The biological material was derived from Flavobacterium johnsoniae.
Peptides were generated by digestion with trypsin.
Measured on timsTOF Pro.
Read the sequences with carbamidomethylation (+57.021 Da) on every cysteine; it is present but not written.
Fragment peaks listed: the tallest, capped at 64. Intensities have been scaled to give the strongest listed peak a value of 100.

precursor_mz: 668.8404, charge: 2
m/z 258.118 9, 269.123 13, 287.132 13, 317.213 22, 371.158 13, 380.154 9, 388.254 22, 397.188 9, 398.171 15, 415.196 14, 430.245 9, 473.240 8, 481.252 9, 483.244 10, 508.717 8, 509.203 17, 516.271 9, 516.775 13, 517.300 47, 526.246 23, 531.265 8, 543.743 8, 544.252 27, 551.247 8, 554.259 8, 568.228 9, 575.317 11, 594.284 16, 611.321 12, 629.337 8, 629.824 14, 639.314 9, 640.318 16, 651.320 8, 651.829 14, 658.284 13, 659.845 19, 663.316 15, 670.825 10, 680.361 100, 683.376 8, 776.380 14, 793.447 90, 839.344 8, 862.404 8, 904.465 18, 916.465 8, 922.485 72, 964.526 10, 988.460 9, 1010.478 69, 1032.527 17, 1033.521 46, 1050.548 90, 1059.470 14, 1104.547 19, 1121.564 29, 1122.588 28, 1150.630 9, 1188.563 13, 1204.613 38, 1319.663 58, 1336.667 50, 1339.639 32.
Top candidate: GGTAQELYEAGIK (99%)
Monoisotopic mass: 1335.6670 Da
Precursor error: -0.6 ppm
Bond coverage: 9 of 12
From protein: Susd and RagB outer membrane lipoprotein (SAMN05444388_10227, A0A1M5IBB6)
Protein positions: 368-380
Species: Flavobacterium johnsoniae
Precursor neutral mass: 1335.666 Da
Order taken from the database: G2-T3, G11-K13
Fragment matches: y6+ 680.361, y9+ 1050.548, y7+ 793.447, y8+ 922.485, parent+ 1336.667, y5+ 517.300, y9-NH3+ 1033.521, y11-H2O+ 1204.613, y10+ 1121.564, y3+ 317.213, y4+ 388.254, y10-NH3+ 1104.547, parent-H2O++ 659.845, y8-H2O+ 904.465, y9-H2O+ 1032.527, y12++ 640.318, b5-NH3+ 398.171, b11-H2O+ 1059.470, b5+ 415.196, b4-H2O+ 269.123, b4+ 287.132, y9-H2O++ 516.775, b5-H2O+ 397.188, b7-H2O+ 639.314